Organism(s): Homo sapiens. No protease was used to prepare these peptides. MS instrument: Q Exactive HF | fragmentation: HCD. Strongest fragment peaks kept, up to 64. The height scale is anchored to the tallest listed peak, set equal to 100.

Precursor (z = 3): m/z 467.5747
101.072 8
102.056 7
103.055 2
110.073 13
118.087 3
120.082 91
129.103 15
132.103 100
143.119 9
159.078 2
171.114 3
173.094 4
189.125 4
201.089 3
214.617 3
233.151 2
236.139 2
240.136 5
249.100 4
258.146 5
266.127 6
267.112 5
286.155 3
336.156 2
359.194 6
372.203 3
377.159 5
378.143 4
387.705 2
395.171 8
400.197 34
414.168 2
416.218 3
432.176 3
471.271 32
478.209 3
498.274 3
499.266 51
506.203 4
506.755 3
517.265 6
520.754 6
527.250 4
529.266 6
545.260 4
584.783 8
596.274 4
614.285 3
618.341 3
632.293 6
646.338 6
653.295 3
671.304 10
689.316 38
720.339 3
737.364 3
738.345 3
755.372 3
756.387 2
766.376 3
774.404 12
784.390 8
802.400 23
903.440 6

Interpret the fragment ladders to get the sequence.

The precursor sits at m/z 467.5747 with charge 3+, so the neutral mass is 1399.702 Da.

y series, C-terminal residue first, counted from water plus a proton (19.018):
y1 132.103: +113.085 = L/I
y2 233.151: +101.048 = T
y4 498.274: +265.123 = a gap, perhaps H + Q
y6 755.372: +257.098 = a gap, perhaps A + W, or E + Q
Remaining mass between the last y ion and MH+: 645.34 = an unresolved gap

Take a proton (1.007) as the start and read the b series from the N-terminus:
b2 286.155: +285.148 = a gap, perhaps E + R, or V + W
b3 400.197: +114.042 = N
b4 499.266: +99.069 = V
b5 646.338: +147.072 = F
b6 774.404: +128.066 = Q
b7 903.440: +129.036 = E

These singly charged ions give only part of the sequence: <gap 285.148>NVFQE<gap 265.123>TL. Read L as L or I.

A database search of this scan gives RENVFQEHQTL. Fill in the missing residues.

285.148: RE, 285.144 by calculation
265.123: HQ, 265.117 by calculation
Whole peptide: calculated 1399.684 Da, measured 1399.702.

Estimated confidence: confident, 99%
Peak identities: 132.103 -> y1; 233.151 -> y2; 498.274 -> y4; 755.372 -> y6; 286.155 -> b2; 400.197 -> b3; 499.266 -> b4; 646.338 -> b5; 774.404 -> b6; 387.705 -> b6^2; 903.440 -> b7; 520.754 -> b8^2; 584.783 -> b9^2; 737.364 -> y6-18; 738.345 -> y6-17; 614.285 -> y10-17^2; 756.387 -> b6-18; 372.203 -> a3; 471.271 -> a4; 618.341 -> a5; 249.100 -> internal EH-18; 266.127 -> internal HQ; 267.112 -> internal EH; 377.159 -> internal QEH-18; 395.171 -> internal QEH; 101.072 -> immonium Q; 102.056 -> immonium E; 110.073 -> immonium H; 120.082 -> immonium F
Probably mixed in: KETGTDGIL (2+), giving 258.146 -> b2; 359.194 -> b3; 416.218 -> b4; 517.265 -> b5; 632.293 -> b6; 689.316 -> b7; 802.400 -> b8